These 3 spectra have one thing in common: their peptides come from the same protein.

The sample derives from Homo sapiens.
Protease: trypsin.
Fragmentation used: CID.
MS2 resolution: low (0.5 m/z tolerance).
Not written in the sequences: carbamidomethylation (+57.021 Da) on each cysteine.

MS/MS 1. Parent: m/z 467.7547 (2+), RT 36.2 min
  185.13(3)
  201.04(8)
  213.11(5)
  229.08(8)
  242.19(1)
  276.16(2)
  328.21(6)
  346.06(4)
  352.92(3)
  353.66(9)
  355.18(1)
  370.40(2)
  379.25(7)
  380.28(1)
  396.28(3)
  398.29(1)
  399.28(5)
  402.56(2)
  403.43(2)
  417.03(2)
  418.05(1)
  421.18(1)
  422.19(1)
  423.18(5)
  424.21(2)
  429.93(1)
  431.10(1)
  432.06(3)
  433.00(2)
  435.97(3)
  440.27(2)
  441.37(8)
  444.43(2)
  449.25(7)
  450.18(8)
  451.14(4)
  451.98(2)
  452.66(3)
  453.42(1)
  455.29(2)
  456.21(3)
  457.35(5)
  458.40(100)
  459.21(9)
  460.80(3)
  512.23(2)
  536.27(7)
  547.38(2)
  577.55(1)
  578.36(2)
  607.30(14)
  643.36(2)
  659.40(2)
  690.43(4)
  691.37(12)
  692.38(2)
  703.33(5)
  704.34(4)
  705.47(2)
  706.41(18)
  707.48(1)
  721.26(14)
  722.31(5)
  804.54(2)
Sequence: DIVALM(+15.99)TR, probability 98%
Labelled peaks:
  185.13(3) (?)
  201.04(8) (a2)
  213.11(5) (?)
  229.08(8) (b2)
  242.19(1) (?)
  276.16(2) (?)
  328.21(6) (b3)
  346.06(4) (?)
  352.92(3) (?)
  353.66(9) (y6++)
  355.18(1) (?)
  370.40(2) (?)
  379.25(7) (?)
  380.28(1) (?)
  396.28(3) (?)
  398.29(1) (?)
  399.28(5) (b4)
  402.56(2) (?)
  403.43(2) (?)
  417.03(2) (?)
  418.05(1) (?)
  421.18(1) (?)
  422.19(1) (?)
  423.18(5) (y3)
  424.21(2) (y3 M+1)
  429.93(1) (?)
  431.10(1) (?)
  432.06(3) (?)
  433.00(2) (?)
  435.97(3) (?)
  440.27(2) (?)
  441.37(8) (?)
  444.43(2) (?)
  449.25(7) (?)
  450.18(8) (?)
  451.14(4) (?)
  451.98(2) (?)
  452.66(3) (?)
  453.42(1) (?)
  455.29(2) (?)
  456.21(3) (?)
  457.35(5) (?)
  458.40(100) (precursor-H2O++)
  459.21(9) (?)
  460.80(3) (?)
  512.23(2) (b5)
  536.27(7) (y4)
  547.38(2) (?)
  577.55(1) (?)
  578.36(2) (?)
  607.30(14) (y5)
  643.36(2) (?)
  659.40(2) (?)
  690.43(4) (?)
  691.37(12) (?)
  692.38(2) (?)
  703.33(5) (?)
  704.34(4) (?)
  705.47(2) (?)
  706.41(18) (y6)
  707.48(1) (y6 M+1)
  721.26(14) (?)
  722.31(5) (?)
  804.54(2) (?)

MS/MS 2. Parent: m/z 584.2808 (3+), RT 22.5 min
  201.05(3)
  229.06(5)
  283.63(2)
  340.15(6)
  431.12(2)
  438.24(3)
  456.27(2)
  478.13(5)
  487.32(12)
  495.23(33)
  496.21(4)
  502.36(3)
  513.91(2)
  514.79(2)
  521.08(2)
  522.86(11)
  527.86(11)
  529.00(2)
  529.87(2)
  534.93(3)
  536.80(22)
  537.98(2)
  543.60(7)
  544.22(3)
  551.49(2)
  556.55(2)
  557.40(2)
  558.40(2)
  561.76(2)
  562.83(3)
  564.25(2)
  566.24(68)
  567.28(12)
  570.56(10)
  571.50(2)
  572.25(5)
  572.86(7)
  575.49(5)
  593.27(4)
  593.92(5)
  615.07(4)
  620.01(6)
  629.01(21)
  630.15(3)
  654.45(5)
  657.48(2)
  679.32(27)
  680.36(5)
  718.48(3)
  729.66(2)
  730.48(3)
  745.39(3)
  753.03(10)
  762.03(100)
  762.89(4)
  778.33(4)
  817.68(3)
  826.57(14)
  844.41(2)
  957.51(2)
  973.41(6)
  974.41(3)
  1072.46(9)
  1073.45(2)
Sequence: VESQEREDVLAGM(+15.99)SGK, probability 99%
Labelled peaks:
  201.05(3) (a2)
  229.06(5) (b2)
  283.63(2) (y6++)
  340.15(6) (y7++)
  431.12(2) (?)
  438.24(3) (?)
  456.27(2) (?)
  478.13(5) (?)
  487.32(12) (b8++)
  495.23(33) (y5)
  496.21(4) (y5 M+1)
  502.36(3) (?)
  513.91(2) (?)
  514.79(2) (?)
  521.08(2) (?)
  522.86(11) (?)
  527.86(11) (b9-H2O++)
  529.00(2) (?)
  529.87(2) (?)
  534.93(3) (?)
  536.80(22) (b9++)
  537.98(2) (?)
  543.60(7) (?)
  544.22(3) (?)
  551.49(2) (?)
  556.55(2) (?)
  557.40(2) (?)
  558.40(2) (?)
  561.76(2) (?)
  562.83(3) (?)
  564.25(2) (?)
  566.24(68) (y6)
  567.28(12) (y6 M+1)
  570.56(10) (?)
  571.50(2) (?)
  572.25(5) (?)
  572.86(7) (?)
  575.49(5) (?)
  593.27(4) (b10++)
  593.92(5) (?)
  615.07(4) (?)
  620.01(6) (?)
  629.01(21) (b11++)
  630.15(3) (?)
  654.45(5) (y12++)
  657.48(2) (?)
  679.32(27) (y7)
  680.36(5) (y7 M+1)
  718.48(3) (y13++)
  729.66(2) (?)
  730.48(3) (?)
  745.39(3) (?)
  753.03(10) (y14-H2O++)
  762.03(100) (y14++)
  762.89(4) (?)
  778.33(4) (y8)
  817.68(3) (?)
  826.57(14) (y15++)
  844.41(2) (?)
  957.51(2) (?)
  973.41(6) (b8)
  974.41(3) (b8 M+1)
  1072.46(9) (b9)
  1073.45(2) (b9 M+1)

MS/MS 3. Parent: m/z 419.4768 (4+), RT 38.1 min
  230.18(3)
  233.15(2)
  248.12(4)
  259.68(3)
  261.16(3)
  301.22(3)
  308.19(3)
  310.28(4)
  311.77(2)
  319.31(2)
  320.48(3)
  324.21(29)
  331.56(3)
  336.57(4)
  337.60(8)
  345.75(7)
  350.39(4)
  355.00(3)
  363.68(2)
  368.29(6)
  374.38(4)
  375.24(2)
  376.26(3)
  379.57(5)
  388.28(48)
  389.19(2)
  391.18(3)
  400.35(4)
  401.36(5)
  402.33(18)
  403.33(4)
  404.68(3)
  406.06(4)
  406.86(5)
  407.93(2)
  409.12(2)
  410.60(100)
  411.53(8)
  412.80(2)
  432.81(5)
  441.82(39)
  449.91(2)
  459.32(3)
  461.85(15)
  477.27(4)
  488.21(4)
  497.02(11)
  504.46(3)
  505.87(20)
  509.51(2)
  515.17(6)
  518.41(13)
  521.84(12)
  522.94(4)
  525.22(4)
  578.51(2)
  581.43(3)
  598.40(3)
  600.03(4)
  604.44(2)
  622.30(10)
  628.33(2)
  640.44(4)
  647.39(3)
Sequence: LHGLPEQFLYGTATK, probability 99%
Labelled peaks:
  230.18(3) (?)
  233.15(2) (?)
  248.12(4) (?)
  259.68(3) (?)
  261.16(3) (?)
  301.22(3) (?)
  308.19(3) (b3)
  310.28(4) (?)
  311.77(2) (?)
  319.31(2) (y3)
  320.48(3) (?)
  324.21(29) (b6++)
  331.56(3) (?)
  336.57(4) (?)
  337.60(8) (?)
  345.75(7) (?)
  350.39(4) (?)
  355.00(3) (?)
  363.68(2) (?)
  368.29(6) (?)
  374.38(4) (?)
  375.24(2) (?)
  376.26(3) (?)
  379.57(5) (?)
  388.28(48) (b7++)
  389.19(2) (?)
  391.18(3) (?)
  400.35(4) (?)
  401.36(5) (?)
  402.33(18) (y4-H2O)
  403.33(4) (?)
  404.68(3) (?)
  406.06(4) (?)
  406.86(5) (?)
  407.93(2) (?)
  409.12(2) (?)
  410.60(100) (?)
  411.53(8) (?)
  412.80(2) (?)
  432.81(5) (?)
  441.82(39) (y8-H2O++)
  449.91(2) (?)
  459.32(3) (?)
  461.85(15) (b8++)
  477.27(4) (y5)
  488.21(4) (?)
  497.02(11) (?)
  504.46(3) (?)
  505.87(20) (y9-H2O++)
  509.51(2) (?)
  515.17(6) (?)
  518.41(13) (b5 or b9++)
  521.84(12) (?)
  522.94(4) (?)
  525.22(4) (?)
  578.51(2) (?)
  581.43(3) (?)
  598.40(3) (?)
  600.03(4) (?)
  604.44(2) (?)
  622.30(10) (y6-H2O)
  628.33(2) (?)
  640.44(4) (y6)
  647.39(3) (b6)

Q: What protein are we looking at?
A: DNA topoisomerase 2-beta (TOP2B, Q02880).